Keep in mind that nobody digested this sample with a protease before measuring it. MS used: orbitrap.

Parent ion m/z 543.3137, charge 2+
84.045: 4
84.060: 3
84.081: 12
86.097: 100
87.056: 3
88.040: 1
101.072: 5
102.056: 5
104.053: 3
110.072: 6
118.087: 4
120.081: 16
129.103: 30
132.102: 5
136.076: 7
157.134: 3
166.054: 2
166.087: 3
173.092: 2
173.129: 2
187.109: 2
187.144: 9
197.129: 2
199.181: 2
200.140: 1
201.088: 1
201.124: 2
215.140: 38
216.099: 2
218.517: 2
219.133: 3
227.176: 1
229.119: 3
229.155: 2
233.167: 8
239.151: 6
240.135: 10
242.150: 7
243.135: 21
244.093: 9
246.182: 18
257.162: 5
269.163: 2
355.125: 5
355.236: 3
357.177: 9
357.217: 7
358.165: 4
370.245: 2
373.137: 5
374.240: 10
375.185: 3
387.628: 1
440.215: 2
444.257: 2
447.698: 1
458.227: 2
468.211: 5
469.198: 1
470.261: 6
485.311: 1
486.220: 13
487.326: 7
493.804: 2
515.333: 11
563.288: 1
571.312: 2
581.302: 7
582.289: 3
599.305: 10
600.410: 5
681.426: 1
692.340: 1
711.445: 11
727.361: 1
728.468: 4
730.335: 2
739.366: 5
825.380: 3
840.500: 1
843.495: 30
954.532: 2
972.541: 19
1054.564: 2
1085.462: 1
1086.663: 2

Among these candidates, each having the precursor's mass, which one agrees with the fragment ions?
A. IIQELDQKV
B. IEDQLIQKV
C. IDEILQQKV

Answer: B
Matching b and y ions: 6 for A, 12 for B and 7 for C.

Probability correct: 0.99
Ion assignments: [(84.05, "immonium E-H2O"), (84.08, "immonium K-NH3"), (86.10, "immonium L/I"), (88.04, "immonium D"), (101.07, "immonium Q"), (102.06, "immonium E"), (118.09, "y1+"), (199.18, "int(LI-CO)"), (215.14, "a2+"), (216.10, "int(DQ-CO)"), (227.18, "int(LI)"), (229.16, "y2-NH3+"), (242.15, "int(QL)"), (243.14, "b2+"), (244.09, "int(DQ)"), (246.18, "y2+"), (257.16, "int(QK)"), (355.13, "int(EDQ-H2O)"), (355.24, "int(QLI)"), (357.18, "int(DQL)"), (357.22, "y3-NH3+"), (358.17, "b3+"), (370.25, "int(IQK)"), (373.14, "int(EDQ)"), (374.24, "y3+"), (458.23, "a4+"), (468.21, "b4-H2O+"), (469.20, "b4-NH3+"), (470.26, "int(DQLI)"), (486.22, "b4+"), (487.33, "y4+"), (571.31, "a5+"), (599.31, "b5+"), (600.41, "y5+"), (711.45, "y6-NH3+"), (728.47, "y6+"), (843.50, "y7+"), (954.53, "y8-H2O+"), (972.54, "y8+")]